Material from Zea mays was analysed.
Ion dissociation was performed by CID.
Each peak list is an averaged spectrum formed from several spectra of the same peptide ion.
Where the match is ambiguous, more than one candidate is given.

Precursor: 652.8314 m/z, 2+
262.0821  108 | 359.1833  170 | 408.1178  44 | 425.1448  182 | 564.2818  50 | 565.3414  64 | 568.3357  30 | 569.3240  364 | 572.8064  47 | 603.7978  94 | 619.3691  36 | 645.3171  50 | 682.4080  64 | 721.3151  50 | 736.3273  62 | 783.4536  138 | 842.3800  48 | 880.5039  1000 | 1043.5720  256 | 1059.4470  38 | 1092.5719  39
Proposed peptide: NM[Oxidation]YPTLPLPDK (prob. 0.99)
PTMs: oxidation on M2
Theoretical neutral mass: 1303.6482 Da
Bond coverage: 5 of 10
Order not shown by the fragments: N1-M2, P7-K11
Peaks accounted for:
- 569.3240: y5
- 682.4080: y6
- 783.4536: y7
- 880.5039: y8
- 1043.5720: y9
- 262.0821: b2
- 425.1448: b3
- 736.3273: b6
- 408.1178: b3-NH3
- 619.3691: internal PTLPLP